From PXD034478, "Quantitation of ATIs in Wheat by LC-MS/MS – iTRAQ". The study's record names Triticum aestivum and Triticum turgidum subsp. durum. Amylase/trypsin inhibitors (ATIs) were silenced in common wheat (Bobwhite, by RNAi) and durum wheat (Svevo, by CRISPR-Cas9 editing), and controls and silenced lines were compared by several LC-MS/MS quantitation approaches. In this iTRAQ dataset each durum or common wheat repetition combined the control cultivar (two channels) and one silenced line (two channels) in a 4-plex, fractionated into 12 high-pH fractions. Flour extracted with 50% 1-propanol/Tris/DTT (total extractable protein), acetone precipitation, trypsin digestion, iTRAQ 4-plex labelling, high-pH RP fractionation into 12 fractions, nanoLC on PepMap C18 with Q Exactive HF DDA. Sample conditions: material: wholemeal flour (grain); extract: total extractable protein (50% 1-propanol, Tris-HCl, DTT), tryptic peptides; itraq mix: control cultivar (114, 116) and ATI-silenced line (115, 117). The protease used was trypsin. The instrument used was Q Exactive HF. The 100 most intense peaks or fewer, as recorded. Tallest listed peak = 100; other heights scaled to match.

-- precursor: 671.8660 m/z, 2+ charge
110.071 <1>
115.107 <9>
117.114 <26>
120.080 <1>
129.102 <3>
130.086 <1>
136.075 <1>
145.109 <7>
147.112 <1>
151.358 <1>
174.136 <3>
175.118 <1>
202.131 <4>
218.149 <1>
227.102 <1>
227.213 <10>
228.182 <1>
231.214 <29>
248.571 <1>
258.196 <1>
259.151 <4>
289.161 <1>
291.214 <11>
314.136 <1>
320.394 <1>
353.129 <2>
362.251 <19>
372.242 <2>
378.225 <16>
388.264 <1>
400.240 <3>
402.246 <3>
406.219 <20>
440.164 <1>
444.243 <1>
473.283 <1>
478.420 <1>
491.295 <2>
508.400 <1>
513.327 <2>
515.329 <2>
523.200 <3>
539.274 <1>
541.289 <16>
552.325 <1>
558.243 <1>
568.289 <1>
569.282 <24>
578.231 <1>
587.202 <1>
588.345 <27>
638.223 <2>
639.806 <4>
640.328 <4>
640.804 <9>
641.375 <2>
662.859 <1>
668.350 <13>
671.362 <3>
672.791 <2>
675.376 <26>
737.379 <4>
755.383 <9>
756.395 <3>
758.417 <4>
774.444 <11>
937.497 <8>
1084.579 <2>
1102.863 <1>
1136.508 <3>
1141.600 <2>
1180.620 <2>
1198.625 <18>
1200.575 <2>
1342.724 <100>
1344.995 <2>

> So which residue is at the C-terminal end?
Lysine, i.e. K.

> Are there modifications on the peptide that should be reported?
Yes. Modification list: an iTRAQ 4-plex tag on the N-terminus and an iTRAQ 4-plex tag on K10.

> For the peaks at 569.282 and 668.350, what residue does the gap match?
The match is valine (V): gap 99.068, residue mass 99.068.

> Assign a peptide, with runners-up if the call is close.
(itraq4)-GGFYVSPEAK(itraq4), probability 99%

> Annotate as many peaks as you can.
291.214 y1, 362.251 y2, 491.295 y3, 588.345 y4, 675.376 y5, 774.444 y6, 1084.579 y8, 1141.600 y9, 202.131 b1, 259.151 b2, 406.219 b3, 569.282 b4, 668.350 b5, 755.383 b6, 473.283 y3-H2O, 737.379 b6-H2O, 174.136 a1, 378.225 a3, 541.289 a4, 662.859 prec-H2O++, 1342.724 prec, 227.102 internal-PE, 314.136 internal-SPE, 120.080 Imm-F, 136.075 Imm-Y, 145.109 intact tag, 115.107 reporter ion, 117.114 reporter ion

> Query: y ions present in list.
y1, y2, y3, y4, y5, y6, y8 and y9.